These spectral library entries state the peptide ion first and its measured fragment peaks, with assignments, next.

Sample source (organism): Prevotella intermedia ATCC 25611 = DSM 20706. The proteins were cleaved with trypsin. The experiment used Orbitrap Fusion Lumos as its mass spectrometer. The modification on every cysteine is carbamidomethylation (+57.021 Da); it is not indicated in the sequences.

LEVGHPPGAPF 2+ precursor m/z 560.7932
84.081 16
86.096 210 imm(L/I)
102.055 31 imm(E)
110.071 39 imm(H)
120.081 41 imm(F)
129.102 49
130.086 28
136.076 40
141.102 54 internal AP-CO
147.113 57
157.133 12
166.087 12 y1
167.093 13 internal GH-CO
169.097 75 internal AP
169.133 41
171.113 11
175.119 21
178.134 12
178.246 14
195.088 11 internal GH
197.129 43
199.181 18
201.124 15
204.135 12
206.129 12
215.139 472 a2
226.082 12
226.118 34 internal PGA
240.134 14
243.134 322 b2
252.135 16 internal PPG
256.145 21
261.156 29
263.139 999 y2
269.161 21
284.139 19
294.156 28 internal VGH
295.177 61
303.172 11
323.172 198 internal PPGA
330.181 18
334.176 15 y3
335.171 17
342.203 12 b3
376.151 11
391.208 12 internal VGHP
423.200 17 internal EVGH
430.207 10
431.193 22
448.220 42
451.194 13
460.230 17
487.323 12
488.252 34 y5
490.229 10
508.288 145 a5
516.282 18
517.251 35
525.768 71
536.283 253 b5
543.292 24
545.279 14
585.304 612 y6
588.326 14
605.341 13 a6
616.320 176
633.335 51 b6
664.366 12
668.344 30
704.354 13
714.450 14
722.365 28 y7
727.353 33
745.363 58
779.383 127 y8
787.410 56 b8
830.451 147 a9
840.433 15 b9-H2O
854.407 152
858.446 513 b9
864.398 17
878.451 351 y9
933.447 12
953.477 76
989.483 33 y10-H2O
1007.493 74 y10
Confidence: very high